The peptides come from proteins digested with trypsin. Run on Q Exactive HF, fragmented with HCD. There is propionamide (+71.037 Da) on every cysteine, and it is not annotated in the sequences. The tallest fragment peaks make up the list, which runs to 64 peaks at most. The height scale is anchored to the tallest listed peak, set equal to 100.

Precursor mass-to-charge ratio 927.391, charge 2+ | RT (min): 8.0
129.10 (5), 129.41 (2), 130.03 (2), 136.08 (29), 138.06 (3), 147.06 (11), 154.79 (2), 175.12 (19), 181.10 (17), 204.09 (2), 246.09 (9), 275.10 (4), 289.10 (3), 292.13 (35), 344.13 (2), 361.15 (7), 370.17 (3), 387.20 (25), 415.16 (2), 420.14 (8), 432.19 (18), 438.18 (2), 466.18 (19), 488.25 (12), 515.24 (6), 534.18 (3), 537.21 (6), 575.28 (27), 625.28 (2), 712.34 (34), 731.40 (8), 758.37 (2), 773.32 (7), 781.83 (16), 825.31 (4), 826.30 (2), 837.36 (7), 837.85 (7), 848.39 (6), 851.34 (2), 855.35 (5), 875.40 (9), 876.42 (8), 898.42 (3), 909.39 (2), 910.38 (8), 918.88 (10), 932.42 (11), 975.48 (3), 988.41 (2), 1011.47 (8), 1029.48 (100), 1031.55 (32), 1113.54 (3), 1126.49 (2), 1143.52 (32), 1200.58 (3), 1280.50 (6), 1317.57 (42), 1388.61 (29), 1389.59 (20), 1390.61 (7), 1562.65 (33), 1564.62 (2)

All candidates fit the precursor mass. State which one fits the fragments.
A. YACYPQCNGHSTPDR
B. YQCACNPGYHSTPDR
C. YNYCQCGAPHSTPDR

YQCACNPGYHSTPDR, choice B.

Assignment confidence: 99%
Fragment ions: {"136.08": "imm(Y)", "175.12": "y1", "246.09": "int CA", "275.10": "b2-NH3", "289.10": "int CN", "292.13": "b2", "370.17": "y3-NH3", "387.20": "y3", "420.14": "int CAC", "432.19": "int NPGY", "438.18": "a3", "466.18": "b3", "488.25": "y4", "515.24": "y9++", "534.18": "int CACN", "537.21": "b4", "575.28": "y5", "712.34": "y6", "773.32": "y13-NH3++", "781.83": "y13++", "825.31": "b6", "875.40": "y7", "918.88": "prec-NH3++", "932.42": "y8", "1011.47": "y9-H2O", "1029.48": "y9", "1126.49": "y10-NH3", "1143.52": "y10", "1317.57": "y11", "1388.61": "y12", "1562.65": "y13", "1564.62": "b13"}